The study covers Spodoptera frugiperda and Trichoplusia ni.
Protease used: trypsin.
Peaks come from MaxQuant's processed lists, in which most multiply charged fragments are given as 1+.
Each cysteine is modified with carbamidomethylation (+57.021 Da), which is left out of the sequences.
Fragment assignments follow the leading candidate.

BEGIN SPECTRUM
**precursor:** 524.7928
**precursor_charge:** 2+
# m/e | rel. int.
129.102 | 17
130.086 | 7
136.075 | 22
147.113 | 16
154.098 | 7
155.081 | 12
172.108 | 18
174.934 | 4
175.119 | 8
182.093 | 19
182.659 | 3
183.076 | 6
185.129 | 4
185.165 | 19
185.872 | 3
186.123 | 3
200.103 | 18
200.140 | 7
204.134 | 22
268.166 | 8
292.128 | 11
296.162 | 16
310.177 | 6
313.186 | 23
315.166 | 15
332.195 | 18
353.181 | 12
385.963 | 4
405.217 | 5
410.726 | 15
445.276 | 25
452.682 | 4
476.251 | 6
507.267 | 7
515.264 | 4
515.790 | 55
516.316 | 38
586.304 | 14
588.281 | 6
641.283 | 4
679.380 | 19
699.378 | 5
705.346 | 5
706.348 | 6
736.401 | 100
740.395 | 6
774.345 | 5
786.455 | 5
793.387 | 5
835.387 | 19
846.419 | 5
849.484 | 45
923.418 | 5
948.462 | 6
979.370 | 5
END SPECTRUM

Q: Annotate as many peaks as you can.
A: 147.11: y1+ +K; 204.13: y2+ +G; 332.20: y3+ +Q; 445.28: y4+ +L; 516.32: y5+ +A; 679.38: y6+ +Y; 736.40: y7+ +G; 849.48: y8+ +I; 200.10: b2+ +QA; 313.19: b3+ +I; 129.10: y1-H2O+; 130.09: y1-NH3+; 186.12: y2-H2O+; 315.17: y3-NH3+; 182.09: b2-H2O+; 183.08: b2-NH3+; 296.16: b3-NH3+; 353.18: b4-NH3+; 515.26: b5-H2O+; 586.30: b6-H2O+; 699.38: b7-H2O+; 172.11: a2+; 515.79: precursor-H2O++; 185.13: int. AI; 292.13: int. GYA; 405.22: int. AIGY; 476.25: int. YALQ; 136.08: immonium Y

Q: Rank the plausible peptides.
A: QAIGYALQGK
Conf.: high, 99%